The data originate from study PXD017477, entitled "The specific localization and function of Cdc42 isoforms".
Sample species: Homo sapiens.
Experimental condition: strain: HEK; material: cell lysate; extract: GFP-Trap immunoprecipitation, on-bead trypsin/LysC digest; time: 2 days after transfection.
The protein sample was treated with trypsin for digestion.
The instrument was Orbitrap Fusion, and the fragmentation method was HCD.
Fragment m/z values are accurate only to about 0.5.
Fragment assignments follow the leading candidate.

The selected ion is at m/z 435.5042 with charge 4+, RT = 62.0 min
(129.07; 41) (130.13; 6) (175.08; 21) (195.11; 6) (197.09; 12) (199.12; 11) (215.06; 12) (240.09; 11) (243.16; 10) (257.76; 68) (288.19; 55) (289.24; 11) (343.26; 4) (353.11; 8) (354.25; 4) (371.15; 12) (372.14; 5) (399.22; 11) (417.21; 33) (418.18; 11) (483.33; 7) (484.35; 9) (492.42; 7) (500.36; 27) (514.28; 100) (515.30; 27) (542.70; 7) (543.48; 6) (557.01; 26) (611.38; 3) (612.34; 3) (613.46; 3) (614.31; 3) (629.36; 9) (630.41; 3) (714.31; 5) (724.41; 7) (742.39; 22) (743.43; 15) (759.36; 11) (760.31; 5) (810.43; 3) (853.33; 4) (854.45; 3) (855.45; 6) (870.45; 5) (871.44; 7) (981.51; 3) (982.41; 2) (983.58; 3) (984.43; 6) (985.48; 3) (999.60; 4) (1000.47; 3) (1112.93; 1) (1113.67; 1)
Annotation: y1 +R = 175.08 | y2 +I = 288.19 | y3 +E = 417.21 | y4 +P = 514.28 | y4++ = 257.76 | b5 = 629.36 | b6 +L = 742.39 | b7 +K = 870.45 | b8 +E = 999.60 | b9++ +L = 557.01 | b10++ +L = 613.46 | y3-H2O = 399.22 | b2-H2O = 240.09 | b3-H2O = 353.11 | b6-H2O = 724.41 | b8-H2O = 981.51 | a3 = 343.26 | b3 or y9+++ = 371.15 | b8++ or b4 = 500.36 | y3 M+1 = 418.18 | y4 M+1 = 515.30 | b5 M+1 = 630.41 | b8-H2O M+1 = 982.41 | b8 M+1 = 1000.47
Candidate: KEIEELKELLPEIR (almost certain, 99%)
Chemical formula: C78H135N19O25
Precursor error: +0.0 ppm
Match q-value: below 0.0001
Residues whose order the peaks leave open: K1-E5